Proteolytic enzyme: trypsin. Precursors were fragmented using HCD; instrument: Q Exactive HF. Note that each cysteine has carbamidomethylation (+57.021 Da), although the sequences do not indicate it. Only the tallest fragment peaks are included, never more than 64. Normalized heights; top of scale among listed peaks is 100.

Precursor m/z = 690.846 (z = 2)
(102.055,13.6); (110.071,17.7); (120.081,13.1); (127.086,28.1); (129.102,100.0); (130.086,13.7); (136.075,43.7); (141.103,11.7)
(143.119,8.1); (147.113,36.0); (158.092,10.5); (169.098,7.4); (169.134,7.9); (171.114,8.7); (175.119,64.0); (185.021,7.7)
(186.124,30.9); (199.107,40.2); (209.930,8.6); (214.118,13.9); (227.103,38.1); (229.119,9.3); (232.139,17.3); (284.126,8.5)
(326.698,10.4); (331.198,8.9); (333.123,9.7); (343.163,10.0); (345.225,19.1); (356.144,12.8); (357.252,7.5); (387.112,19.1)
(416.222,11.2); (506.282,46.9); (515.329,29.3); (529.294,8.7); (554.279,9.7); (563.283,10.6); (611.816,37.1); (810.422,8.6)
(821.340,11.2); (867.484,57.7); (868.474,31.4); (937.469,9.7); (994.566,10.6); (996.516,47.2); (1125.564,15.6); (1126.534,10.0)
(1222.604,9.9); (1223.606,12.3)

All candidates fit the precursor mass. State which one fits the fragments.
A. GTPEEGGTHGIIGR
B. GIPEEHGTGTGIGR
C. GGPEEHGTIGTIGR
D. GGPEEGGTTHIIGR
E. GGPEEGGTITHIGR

Answer: A
Per candidate, the matched b and y ions number 10 for A, 4 for B, 3 for C, 3 for D and 3 for E.

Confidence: high
Fragment annotation: imm E at 102.055; imm H at 110.071; y1-NH3 at 158.092; y1 at 175.119; y2 at 232.139; y3 at 345.225; internal PEE at 356.144; y5 at 515.329; y11-H2O++ at 554.279; y11++ at 563.283; y12++ at 611.816; y9 at 867.484; y10 at 996.516; y11 at 1125.564; y12 at 1222.604; y12 isotope at 1223.606